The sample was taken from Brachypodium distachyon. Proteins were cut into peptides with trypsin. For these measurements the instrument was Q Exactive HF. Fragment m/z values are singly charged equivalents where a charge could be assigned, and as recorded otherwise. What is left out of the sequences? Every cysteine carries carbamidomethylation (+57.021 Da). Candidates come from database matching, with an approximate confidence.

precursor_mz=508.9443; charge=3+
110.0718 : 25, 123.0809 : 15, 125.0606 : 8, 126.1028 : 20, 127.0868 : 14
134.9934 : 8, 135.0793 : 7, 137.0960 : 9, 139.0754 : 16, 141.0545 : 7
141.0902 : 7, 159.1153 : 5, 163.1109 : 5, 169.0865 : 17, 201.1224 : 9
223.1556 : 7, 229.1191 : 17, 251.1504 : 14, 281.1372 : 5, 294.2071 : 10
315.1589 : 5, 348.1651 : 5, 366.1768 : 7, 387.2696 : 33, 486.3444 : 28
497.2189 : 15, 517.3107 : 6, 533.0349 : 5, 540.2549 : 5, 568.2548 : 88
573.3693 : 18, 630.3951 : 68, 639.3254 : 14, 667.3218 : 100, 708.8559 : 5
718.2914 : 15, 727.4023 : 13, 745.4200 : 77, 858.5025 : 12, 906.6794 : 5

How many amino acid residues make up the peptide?
14 residues in total.

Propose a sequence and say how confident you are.
#1 HLDMAVLDGSVVRL, 99%

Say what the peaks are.
667.32 b6 | 568.25 b5 | 745.42 y7 | 630.40 y6 | 387.27 y3 | 486.34 y4 | 110.07 immonium H | 573.37 y5 | 229.12 int. LD | 497.22 b4 | 639.33 a6 | 251.15 b2 | 727.40 y7-H2O | 858.50 y8 | 201.12 int. LD-CO | 223.16 a2 | 366.18 b3 | 348.17 b3-H2O

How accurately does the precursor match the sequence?
The computed m/z is 508.9449; the error is therefore -1.3 ppm.

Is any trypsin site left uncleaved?
1; cleavage was missed after R13.